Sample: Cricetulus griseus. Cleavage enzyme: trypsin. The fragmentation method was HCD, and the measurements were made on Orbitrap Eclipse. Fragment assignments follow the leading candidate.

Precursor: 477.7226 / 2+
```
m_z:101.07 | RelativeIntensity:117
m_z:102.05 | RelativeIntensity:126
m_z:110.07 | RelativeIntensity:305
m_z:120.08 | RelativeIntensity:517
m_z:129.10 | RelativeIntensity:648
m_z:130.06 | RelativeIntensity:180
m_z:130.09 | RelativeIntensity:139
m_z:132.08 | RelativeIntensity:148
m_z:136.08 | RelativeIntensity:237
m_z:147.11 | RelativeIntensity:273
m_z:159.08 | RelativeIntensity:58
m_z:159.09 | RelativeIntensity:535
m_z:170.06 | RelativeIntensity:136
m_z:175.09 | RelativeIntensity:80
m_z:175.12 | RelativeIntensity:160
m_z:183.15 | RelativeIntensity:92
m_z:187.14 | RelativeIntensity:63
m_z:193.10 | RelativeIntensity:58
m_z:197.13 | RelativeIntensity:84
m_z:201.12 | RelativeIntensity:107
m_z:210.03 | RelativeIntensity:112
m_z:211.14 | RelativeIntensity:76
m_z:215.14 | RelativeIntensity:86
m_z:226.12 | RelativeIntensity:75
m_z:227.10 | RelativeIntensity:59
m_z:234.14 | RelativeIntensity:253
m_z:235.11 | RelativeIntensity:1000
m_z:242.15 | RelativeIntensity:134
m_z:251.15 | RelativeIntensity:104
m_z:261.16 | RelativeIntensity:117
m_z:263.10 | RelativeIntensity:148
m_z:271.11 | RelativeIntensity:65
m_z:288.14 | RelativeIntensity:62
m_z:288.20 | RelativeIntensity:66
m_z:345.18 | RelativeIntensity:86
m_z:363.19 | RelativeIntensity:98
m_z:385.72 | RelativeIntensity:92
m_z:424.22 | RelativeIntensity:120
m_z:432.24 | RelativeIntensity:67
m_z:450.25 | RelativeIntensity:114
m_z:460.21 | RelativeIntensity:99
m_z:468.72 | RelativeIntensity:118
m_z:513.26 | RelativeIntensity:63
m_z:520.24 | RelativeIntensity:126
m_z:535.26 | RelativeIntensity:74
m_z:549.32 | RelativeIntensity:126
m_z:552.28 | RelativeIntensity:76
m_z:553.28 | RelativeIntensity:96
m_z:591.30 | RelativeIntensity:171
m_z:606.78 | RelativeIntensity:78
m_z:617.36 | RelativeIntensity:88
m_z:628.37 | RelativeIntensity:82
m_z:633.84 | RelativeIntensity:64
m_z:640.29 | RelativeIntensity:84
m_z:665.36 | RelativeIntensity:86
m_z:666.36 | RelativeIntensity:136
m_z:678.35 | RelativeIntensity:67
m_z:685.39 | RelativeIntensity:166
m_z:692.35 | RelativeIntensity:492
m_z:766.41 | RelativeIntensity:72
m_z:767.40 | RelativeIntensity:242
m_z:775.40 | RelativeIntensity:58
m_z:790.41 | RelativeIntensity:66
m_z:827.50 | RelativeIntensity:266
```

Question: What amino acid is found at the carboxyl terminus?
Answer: That is lysine (K).

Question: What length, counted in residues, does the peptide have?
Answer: 8 residues in total.

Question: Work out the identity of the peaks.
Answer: y1 +K = 147.11 | y2 +S = 234.14 | y3 +E = 363.19 | y5 +DI = 591.30 | y6 +T = 692.35 | b2 +DF = 263.10 | y1-H2O = 129.10 | y1-NH3 = 130.09 | y3-H2O = 345.18 | a2 = 235.11 | p-H2O(2+) = 468.72 | imm E = 102.05 | imm F = 120.08

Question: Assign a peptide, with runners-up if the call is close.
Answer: DFTDIESK (confident)
Likely interfering peptide: WTIQYNK [z=2] - y2 = 261.16 | b2 = 288.14 | y3 = 424.22 | y4 = 552.28 | y5 = 665.36 | y6 = 766.41